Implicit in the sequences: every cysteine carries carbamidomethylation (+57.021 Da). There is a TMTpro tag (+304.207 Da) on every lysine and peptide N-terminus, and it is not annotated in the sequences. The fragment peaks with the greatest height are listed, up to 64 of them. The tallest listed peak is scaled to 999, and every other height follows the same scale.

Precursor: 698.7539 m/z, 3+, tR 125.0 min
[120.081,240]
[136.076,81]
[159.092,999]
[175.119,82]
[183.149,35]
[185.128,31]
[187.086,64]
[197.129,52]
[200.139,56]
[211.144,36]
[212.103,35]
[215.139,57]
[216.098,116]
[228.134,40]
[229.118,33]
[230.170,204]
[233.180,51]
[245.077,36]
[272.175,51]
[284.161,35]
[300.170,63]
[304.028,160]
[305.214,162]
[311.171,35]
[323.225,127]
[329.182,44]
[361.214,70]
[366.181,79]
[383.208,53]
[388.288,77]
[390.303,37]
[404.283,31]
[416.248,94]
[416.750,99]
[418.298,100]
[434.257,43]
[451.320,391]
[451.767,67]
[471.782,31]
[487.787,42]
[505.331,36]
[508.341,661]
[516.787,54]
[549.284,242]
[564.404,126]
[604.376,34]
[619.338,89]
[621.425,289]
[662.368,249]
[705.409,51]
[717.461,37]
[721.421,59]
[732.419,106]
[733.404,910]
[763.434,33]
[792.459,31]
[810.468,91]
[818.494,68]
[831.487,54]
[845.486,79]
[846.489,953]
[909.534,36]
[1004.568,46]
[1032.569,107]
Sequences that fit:
1. EDLALWLTNLLGK	confident
Molecular formula: C85[13C]14H162N18[15N]4O26 | Monoisotopic mass: 2093.2382 Da | Intensity explained: 67% | Taxon: Rattus norvegicus | Precursor neutral mass: 2093.240 Da
Matched peaks: 159.09 imm W, 185.13 internal-LA, 197.13 internal-LT-18, 200.14 internal-NL-28, 215.14 internal-LT, 216.10 internal-TN, 228.13 internal-NL, 229.12 internal-DL, 272.18 internal-LW-28, 300.17 internal-LW, 305.21 cleaved tag, 311.17 internal-LTN-18, 329.18 internal-LTN, 434.26 b1, 451.32 y1, 508.34 y2, 549.28 b2, 621.43 y3, 662.37 b3, 705.41 a4, 733.40 b4, 818.49 a5, 846.49 b5, 1004.57 a6, 1032.57 b6

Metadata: Organism: Rattus norvegicus. Male Wistar rats were fed the direct thyroid toxicant propylthiouracil or the indirect toxicant phenytoin at two doses for 2 or 4 weeks, or 4 weeks plus 2 weeks recovery, with vehicle-diet controls, to study thyroid toxicity by multi-omics. Liver and thyroid proteomes were measured in TMTpro 16-plex mixes, each combining treatment groups, controls and a pooled reference. The runs here are the two fractions of one liver TMT mix. Recorded for this sample: strain: Wistar (RjHan:WI), male; material: liver; fraction: 1. Cleaved with trypsin. The measurements used Q Exactive HF as the mass spectrometer and HCD for fragmentation.